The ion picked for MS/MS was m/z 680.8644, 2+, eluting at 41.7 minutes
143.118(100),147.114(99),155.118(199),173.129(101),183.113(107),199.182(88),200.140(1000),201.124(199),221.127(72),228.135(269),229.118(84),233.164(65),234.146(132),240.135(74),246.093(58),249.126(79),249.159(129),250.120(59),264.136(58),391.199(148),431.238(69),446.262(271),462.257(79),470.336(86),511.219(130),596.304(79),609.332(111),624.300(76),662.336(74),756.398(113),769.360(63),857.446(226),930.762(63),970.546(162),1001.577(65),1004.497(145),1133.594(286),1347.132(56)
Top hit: NIYLTFFDISK
How sure: confident
Close rivals: none in contention
PTMs: none
Monoisotopic mass: 1359.7075 Da
Bonds covered: 8 of 10
Explained peaks: 147.114 y1, 173.129 int. IS-CO, 183.113 int. IS-H2O, 200.140 a2, 201.124 int. IS, 228.135 b2, 229.118 int. DI, 234.146 y2, 249.126 int. TF, 391.199 b3, 462.257 y4, 511.219 int. TFFD, 609.332 y5, 756.398 y6, 857.446 y7, 1133.594 y9

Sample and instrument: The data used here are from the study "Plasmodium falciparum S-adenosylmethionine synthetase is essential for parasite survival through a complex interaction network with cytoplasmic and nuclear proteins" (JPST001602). The study characterises S-adenosylmethionine synthetase (PfSAMS) of Plasmodium falciparum with a conditional knockdown and proximity-dependent biotin identification (BioID). Parasite lines expressing PfSAMS fused to GFP-BirA were biotin-labelled, and biotinylated proteins from schizonts or gametocytes were enriched on streptavidin and compared with controls to define the PfSAMS interaction network. Sample conditions: organism: Plasmodium falciparum; strain: NF54; extract: streptavidin pull-down of biotinylated proteins; method: nanoLC-MS/MS Orbitrap Exploris 480 DDA positive mode. The digesting enzyme was trypsin. Fragmented using HCD.